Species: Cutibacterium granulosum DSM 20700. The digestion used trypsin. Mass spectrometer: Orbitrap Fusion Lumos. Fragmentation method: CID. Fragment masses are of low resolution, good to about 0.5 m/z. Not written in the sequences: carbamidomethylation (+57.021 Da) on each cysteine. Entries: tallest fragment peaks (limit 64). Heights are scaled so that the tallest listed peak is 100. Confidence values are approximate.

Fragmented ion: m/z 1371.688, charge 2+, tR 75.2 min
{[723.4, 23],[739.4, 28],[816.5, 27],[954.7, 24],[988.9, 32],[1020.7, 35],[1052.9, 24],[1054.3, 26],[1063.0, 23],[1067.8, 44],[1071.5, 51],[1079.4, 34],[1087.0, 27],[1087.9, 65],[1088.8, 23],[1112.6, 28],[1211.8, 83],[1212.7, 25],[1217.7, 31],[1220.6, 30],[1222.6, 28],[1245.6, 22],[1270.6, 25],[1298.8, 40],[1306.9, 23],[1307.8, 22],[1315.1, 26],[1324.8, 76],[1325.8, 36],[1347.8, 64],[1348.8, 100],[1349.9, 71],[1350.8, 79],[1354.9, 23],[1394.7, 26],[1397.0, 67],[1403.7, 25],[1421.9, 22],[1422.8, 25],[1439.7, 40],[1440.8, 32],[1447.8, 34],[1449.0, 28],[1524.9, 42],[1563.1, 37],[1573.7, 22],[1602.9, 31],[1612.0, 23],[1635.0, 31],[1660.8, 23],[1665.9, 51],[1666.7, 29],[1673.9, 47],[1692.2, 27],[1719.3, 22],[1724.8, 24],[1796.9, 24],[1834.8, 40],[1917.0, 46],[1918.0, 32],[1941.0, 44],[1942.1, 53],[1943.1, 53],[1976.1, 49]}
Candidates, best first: {"AIEEEFNFEADVPALIEVEQ(+0.98)HALK": "tentative"}
Peak identities:
b_7-NH3	816.5
y_8	954.7
y_9	1067.8
y_12	1348.8
y_12 isotope	1349.9
b_12	1394.7
y_13	1447.8
y_13 isotope	1449.0
y_14	1563.1